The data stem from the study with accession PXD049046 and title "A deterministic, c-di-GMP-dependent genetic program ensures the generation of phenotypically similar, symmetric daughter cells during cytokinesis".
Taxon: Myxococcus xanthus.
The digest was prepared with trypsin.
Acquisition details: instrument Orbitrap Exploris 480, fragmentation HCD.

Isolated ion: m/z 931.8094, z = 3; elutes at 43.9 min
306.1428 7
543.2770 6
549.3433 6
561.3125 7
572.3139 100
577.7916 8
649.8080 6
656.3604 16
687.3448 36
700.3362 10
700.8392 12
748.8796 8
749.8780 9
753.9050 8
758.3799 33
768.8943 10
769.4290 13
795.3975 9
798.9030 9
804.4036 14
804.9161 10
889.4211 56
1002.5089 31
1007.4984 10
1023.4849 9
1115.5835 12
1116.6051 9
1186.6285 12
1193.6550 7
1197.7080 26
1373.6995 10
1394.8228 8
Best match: LIQETALSSLGMEYAALLMADPGATAR, probability 90%
Precursor error: -0.9 ppm
Backbone bonds with an ion: 9 of 26
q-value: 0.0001
Species: Myxococcus xanthus
Order taken from the database: L1-A6, L7-E13, Y14-A15, P22-R27
Assignments: 572.3139 = y6 | 687.3448 = y7 | 758.3799 = y8 | 889.4211 = y9 | 1002.5089 = y10 | 1115.5835 = y11 | 1186.6285 = y12 | 656.3604 = b6 | 1373.6995 = b13 | 306.1428 = int(YAA)